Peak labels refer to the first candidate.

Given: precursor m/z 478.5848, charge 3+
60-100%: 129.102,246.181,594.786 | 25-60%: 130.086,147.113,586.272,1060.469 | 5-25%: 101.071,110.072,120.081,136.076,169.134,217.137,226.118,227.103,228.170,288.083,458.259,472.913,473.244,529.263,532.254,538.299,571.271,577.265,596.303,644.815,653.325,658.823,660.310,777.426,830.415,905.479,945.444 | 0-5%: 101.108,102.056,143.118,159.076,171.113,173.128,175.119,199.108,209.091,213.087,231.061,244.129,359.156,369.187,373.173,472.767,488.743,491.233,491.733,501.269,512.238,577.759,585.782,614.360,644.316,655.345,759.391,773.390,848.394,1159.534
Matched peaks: 101.07 = Q immonium | 101.11 = a(1)+ | 129.10 = y(1)-H2O+ | 130.09 = y(1)-NH3+ | 136.08 = Y immonium | 143.12 = internal GL-CO | 147.11 = y(1)+ | 171.11 = internal GL | 213.09 = internal PD | 226.12 = b(2)-H2O+ | 227.10 = b(2)-NH3+ | 228.17 = y(2)-H2O+ | 231.06 = internal DD | 244.13 = b(2)+ | 246.18 = y(2)+ | 288.08 = internal DDG | 359.16 = b(3)+ | 369.19 = internal RPD | 458.26 = y(4)+ | 472.91 = precursor-NH3+++ | 473.24 = precursor-NH3+++ isotope | 488.74 = b(8)++ | 501.27 = y(8)-NH3++ | 512.24 = b(5)-NH3+ | 529.26 = b(5)+ | 532.25 = internal YRPD | 538.30 = y(9)++ | 585.78 = b(10)-H2O++ | 586.27 = b(10)-NH3++ | 594.79 = b(10)++ | 614.36 = y(5)+ | 644.32 = b(11)++ | 644.82 = y(11)-NH3++ | 653.33 = y(11)++ | 777.43 = y(6)+ | 905.48 = y(7)+
Best candidate: KDDGLQYRPDVK
How sure: 0.99
Alternatives: none close
Mods: none
Theoretical neutral mass: 1432.7310 Da
Observed mass: 1432.733 Da
Residues whose order the peaks leave open: G4-L5, P9-D10

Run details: The study's record names Homo sapiens and Mus musculus. Sample details: strain: hiPSC-derived induced neurons; material: induced neurons; time: 3 weeks; extract: postsynaptic density fraction. Digest: trypsin. Spectra were recorded on Q Exactive using HCD fragmentation.